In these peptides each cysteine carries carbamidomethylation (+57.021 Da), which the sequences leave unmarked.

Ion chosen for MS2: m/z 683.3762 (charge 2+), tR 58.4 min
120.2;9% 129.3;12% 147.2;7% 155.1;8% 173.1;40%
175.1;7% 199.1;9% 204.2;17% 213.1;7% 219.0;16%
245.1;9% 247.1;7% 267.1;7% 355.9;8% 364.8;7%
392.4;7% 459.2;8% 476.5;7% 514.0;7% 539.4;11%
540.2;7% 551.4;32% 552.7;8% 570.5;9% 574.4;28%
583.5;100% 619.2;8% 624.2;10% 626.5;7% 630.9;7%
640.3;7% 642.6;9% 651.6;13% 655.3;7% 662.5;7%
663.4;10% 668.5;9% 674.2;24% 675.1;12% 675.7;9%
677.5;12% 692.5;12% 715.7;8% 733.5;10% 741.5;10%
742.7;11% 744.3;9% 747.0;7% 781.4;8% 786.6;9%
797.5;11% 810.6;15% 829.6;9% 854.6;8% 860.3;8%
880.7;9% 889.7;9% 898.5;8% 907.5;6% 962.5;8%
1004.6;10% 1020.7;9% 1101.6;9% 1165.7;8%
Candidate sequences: {"SIPTLM[Oxidation]IFKDGK": "90%"}
Modifications: oxidation on M6
Bond coverage: 4 of 11
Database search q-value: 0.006
Protein match: Thioredoxin (trxA, A0A1S1P312)
Location: 73-84
Organism: Methylorubrum extorquens
Measured neutral mass: 1364.738 Da
Residues whose order the peaks leave open: S1-I2, P3-L5, M6-D10
Interpreted peaks: 120.2 [immonium F] | 147.2 [y1] | 173.1 [a2] | 204.2 [y2] | 583.5 [y10 2+] | 630.9 [y11-H2O 2+] | 674.2 [precursor-H2O 2+] | 854.6 [y7] | 1165.7 [y10]

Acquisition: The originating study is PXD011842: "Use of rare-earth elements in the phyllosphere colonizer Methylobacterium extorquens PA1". The sample originates from Methylorubrum extorquens PA1. Experimental condition: strain: PA1; material: bacterial cells; setting: in planta (Arabidopsis thaliana phyllosphere). The protein sample was treated with trypsin for digestion. Instrument: Orbitrap Fusion, HCD. Fragment masses are of low resolution, good to about 0.5 m/z.